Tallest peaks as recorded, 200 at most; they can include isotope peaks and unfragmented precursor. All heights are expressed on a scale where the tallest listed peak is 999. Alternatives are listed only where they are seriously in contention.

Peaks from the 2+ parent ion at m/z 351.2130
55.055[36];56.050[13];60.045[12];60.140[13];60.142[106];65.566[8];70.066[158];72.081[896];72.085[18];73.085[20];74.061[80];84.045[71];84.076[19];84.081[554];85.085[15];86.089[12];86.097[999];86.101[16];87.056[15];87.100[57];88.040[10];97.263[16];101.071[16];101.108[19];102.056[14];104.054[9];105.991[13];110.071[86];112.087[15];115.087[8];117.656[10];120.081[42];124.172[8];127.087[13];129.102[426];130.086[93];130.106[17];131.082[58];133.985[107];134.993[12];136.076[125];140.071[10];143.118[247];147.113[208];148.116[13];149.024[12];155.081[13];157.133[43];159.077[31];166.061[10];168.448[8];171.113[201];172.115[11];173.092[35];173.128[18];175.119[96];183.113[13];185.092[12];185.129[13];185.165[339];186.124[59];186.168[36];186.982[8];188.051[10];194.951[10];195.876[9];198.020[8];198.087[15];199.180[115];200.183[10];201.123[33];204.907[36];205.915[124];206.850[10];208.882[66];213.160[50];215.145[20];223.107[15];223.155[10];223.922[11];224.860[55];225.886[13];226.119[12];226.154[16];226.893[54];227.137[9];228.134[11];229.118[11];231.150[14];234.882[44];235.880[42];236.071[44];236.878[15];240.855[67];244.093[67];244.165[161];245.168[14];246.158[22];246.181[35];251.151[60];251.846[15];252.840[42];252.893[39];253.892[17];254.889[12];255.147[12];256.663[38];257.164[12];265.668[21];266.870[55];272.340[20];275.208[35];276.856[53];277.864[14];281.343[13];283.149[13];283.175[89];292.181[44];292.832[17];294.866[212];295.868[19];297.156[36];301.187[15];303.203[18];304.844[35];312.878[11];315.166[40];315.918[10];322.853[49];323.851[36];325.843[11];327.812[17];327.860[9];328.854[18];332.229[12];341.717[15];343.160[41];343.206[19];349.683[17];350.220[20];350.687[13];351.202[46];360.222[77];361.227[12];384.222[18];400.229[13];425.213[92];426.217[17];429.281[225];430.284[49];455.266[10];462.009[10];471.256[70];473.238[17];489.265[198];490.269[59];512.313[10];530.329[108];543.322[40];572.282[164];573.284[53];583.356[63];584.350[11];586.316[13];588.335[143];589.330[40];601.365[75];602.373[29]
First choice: IVEGGVK (secure)
PTMs: none; Formula: C31H56N8O10; Theoretical neutral mass: 700.4119 Da; Mass error: -0.7 ppm; Share of listed intensity explained: 46%; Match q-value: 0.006
Ions assigned:
72.081,immonium V
73.085,immonium V isotope
84.045,immonium E-H2O
84.081,immonium K-NH3
85.085,immonium K-NH3 isotope
86.097,immonium L/I
87.100,immonium L/I isotope
101.108,immonium K
102.056,immonium E
129.102,y1-H2O
130.086,y1-NH3
130.106,y1-H2O isotope
147.113,y1
148.116,y1 isotope
185.165,a2
186.168,a2 isotope
213.160,b2
244.093,int(EGG)
246.181,y2
303.203,y3
343.160,int(VEGG)
360.222,y4
361.227,y4 isotope
471.256,y5-H2O
489.265,y5
490.269,y5 isotope
588.335,y6

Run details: The protein sample was treated with trypsin for digestion. Precursors were fragmented using HCD.